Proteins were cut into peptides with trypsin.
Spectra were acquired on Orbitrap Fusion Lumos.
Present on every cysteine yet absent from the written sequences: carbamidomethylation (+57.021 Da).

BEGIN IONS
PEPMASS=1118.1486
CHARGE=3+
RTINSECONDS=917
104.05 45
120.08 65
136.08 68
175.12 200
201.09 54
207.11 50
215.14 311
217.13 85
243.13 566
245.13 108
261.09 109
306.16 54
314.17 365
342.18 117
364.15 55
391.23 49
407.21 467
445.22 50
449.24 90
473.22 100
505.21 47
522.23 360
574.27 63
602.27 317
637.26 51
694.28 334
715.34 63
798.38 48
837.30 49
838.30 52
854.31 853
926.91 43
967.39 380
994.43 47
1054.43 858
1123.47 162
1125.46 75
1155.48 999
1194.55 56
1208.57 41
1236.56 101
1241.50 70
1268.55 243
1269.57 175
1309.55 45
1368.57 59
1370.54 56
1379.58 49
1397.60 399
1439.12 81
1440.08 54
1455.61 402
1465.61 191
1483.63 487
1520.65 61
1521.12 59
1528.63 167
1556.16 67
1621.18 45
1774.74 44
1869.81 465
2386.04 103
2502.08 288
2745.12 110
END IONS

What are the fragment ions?
104.05  M immonium
120.08  F immonium
136.08  Y immonium
175.12  y1
201.09  int. EA
215.14  a2
217.13  int. PF-CO
243.13  b2
245.13  int. PF
261.09  int. ME
306.16  y2
314.17  b3
342.18  int. PPF
364.15  int. EAY
407.21  y3
473.22  int. PPFM
505.21  y4-NH3
522.23  y4
602.27  int. PPFME
637.26  y5
694.28  y6
837.30  y7-NH3
838.30  y7-NH3 13C
854.31  y7
967.39  y8
1054.43  y9
1123.47  b9
1155.48  y10
1236.56  b10
1268.55  y11
1379.58  b11-NH3
1397.60  y12
1455.61  a12
1465.61  b12-H2O
1483.63  b12
1528.63  y13
1869.81  y16
2386.04  b20

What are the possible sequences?
IEAYMEDDRICSPPFMELTSLCGDDTMR
Certainty: high, 99%

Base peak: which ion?
The peak at m/z 1155.48 is y10: the last 10 residues (TSLCGDDTMR), charge 1+.

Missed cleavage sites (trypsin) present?
The sequence shows 1: after R9.

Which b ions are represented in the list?
b2, b3, b9, b10, b12 and b20.

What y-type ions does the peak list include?
y1, y2, y3, y4, y5, y6, y7, y8, y9, y10, y11, y12, y13 and y16.